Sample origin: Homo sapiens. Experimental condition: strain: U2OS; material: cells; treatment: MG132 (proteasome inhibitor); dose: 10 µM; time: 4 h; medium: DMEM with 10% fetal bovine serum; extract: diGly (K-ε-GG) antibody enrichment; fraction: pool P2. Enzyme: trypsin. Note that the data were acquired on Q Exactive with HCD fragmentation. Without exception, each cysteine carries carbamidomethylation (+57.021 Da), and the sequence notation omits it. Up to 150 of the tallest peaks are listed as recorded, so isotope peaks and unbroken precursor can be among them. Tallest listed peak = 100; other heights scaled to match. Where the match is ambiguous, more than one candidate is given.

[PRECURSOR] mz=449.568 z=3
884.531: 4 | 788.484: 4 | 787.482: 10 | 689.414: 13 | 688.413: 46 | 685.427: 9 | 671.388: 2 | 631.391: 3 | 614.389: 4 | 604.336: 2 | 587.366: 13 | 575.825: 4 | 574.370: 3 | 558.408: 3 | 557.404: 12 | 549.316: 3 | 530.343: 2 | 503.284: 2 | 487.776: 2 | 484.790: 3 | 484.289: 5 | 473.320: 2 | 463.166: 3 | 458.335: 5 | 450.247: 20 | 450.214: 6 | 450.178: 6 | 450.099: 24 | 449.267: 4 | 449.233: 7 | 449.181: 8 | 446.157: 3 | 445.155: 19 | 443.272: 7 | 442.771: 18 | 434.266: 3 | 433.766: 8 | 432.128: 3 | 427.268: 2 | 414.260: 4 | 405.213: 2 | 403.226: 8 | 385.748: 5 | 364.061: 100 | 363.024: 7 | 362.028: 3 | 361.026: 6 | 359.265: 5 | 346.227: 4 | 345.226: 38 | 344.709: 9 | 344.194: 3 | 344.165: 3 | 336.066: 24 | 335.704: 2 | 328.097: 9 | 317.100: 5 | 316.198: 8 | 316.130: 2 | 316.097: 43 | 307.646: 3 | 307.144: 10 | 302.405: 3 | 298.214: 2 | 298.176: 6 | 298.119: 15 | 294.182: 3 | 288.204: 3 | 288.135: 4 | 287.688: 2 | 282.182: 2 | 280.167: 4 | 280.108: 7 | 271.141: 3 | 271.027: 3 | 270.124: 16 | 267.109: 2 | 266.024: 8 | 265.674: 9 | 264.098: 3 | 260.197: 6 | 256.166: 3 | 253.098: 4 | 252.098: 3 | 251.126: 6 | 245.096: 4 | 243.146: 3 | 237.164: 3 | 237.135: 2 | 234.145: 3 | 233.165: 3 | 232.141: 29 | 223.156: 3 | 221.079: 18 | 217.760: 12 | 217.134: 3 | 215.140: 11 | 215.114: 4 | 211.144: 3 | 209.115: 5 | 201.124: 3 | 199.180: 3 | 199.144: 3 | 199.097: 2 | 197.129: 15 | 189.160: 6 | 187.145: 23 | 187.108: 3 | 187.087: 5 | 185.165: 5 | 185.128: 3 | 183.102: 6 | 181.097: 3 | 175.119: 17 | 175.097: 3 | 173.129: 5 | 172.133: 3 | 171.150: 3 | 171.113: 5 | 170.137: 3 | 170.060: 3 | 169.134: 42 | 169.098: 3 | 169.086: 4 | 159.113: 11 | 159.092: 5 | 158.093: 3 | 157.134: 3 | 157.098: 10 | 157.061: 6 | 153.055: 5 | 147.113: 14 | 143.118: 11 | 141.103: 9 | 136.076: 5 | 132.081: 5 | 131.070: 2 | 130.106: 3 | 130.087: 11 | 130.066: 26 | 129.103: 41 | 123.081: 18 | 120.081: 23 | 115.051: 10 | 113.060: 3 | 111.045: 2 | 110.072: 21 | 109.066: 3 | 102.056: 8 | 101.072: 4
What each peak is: y1 +R at 175.12, y2 +G at 232.14, y3 +L at 345.23, y4 +K(+114.04) at 587.37, y4++ at 294.18, y5 +T at 688.41, y5++ at 344.71, y6 +V at 787.48, y7 +P at 884.53, y7++ at 442.77, b2 +EW at 316.13, b3 +M(+15.99) at 463.17, y1-NH3 at 158.09, y2-NH3 at 215.11, y5-NH3 at 671.39, y5-H2O++ at 335.70, y7-H2O++ at 433.77, b2-H2O at 298.12, b3-H2O at 445.16, a1 at 102.06, a2 at 288.14, int. PVT-H2O at 280.17, int. PVT at 298.18, int. M(+15.99)PV at 344.17, imm. W at 159.09, y3 isotope at 346.23, y7-H2O++ isotope at 434.27, y7++ isotope at 443.27, b3-H2O isotope at 446.16, y5 isotope at 689.41, y6 isotope at 788.48
Candidate sequences:
* EWM(+15.99)PVTK(+114.04)LGR 99%
Molecular formula: C59H95N17O17S; Calculated mass: 1345.6813 Da; Bond coverage: 8 of 9; Protein: Small ribosomal subunit protein uS5 (RPS2, P15880); Residues: 59-68; Taxon: Homo sapiens; Precursor neutral mass: 1345.682 Da; Residues whose order the peaks leave open: E1-W2